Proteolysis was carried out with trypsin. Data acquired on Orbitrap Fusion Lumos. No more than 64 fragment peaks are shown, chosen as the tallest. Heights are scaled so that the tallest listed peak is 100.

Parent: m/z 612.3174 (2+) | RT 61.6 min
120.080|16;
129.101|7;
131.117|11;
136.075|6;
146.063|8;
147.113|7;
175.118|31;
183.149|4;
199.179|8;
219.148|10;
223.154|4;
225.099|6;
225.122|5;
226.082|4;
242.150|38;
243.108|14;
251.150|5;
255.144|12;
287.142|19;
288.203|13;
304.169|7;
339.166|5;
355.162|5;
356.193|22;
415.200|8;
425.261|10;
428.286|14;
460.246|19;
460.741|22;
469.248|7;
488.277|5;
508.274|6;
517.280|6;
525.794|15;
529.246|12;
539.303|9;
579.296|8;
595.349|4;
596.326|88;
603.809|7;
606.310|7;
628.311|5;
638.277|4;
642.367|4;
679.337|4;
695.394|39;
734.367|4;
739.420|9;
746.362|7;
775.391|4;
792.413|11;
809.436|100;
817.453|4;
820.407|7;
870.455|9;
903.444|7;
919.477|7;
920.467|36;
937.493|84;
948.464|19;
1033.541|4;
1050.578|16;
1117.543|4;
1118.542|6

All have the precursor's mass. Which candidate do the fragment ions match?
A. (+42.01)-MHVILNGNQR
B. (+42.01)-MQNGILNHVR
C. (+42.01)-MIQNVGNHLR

C = (+42.01)-MIQNVGNHLR. Matching the b and y ions to the spectrum gives 3 for A, 3 for B and 15 for C.

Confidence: secure
Annotated peaks: 809.436 (y7); 596.326 (y5); 937.493 (y8); 695.394 (y6); 242.150 (internal IQ); 920.467 (y8-17); 175.118 (y1); 460.741 (y8-17^2+); 356.193 (internal IQN); 287.142 (b2); 1050.578 (y9); 525.794 (y9^2+); 243.108 (internal QN); 288.203 (y2); 529.246 (b4); 792.413 (y7-17); 425.261 (y3); 539.303 (y4); 579.296 (y5-17); 415.200 (b3); 146.063 (a1); 469.248 (y8^2+); 603.809 (p-17^2+); 517.280 (y9-17^2+); 251.150 (internal HL); 628.311 (b5); 223.154 (internal HL-28)